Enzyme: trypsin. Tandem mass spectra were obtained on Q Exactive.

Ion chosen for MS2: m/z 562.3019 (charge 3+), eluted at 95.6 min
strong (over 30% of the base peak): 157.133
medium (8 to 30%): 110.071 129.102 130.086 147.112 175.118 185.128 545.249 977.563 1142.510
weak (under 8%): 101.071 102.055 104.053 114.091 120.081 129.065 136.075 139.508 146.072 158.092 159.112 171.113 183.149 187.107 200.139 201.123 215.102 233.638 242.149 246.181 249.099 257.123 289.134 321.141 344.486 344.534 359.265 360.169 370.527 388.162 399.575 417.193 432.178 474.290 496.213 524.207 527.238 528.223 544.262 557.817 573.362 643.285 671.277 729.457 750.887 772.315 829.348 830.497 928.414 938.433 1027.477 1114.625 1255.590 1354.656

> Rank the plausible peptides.
AIGAEEHFTGVVDLVK [secure, 99%]

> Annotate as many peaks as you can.
GA-CO internal = 101.071 | E immonium = 102.055 | H immonium = 110.071 | F immonium = 120.081 | GA internal = 129.065 | y_1-H2O = 129.102 | y_1-NH3 = 130.086 | y_1 = 147.112 | a_2 = 157.133 | IG internal = 171.113 | b_2 = 185.128 | VD-CO internal = 187.107 | VD internal = 215.102 | b_3 = 242.149 | y_2 = 246.181 | y_3 = 359.265 | y_4 = 474.290 | y_10++ = 557.817 | y_5 = 573.362 | y_7 = 729.457 | y_14++ = 750.887 | y_8 = 830.497 | b_9-H2O = 938.433 | y_9 = 977.563 | y_10 = 1114.625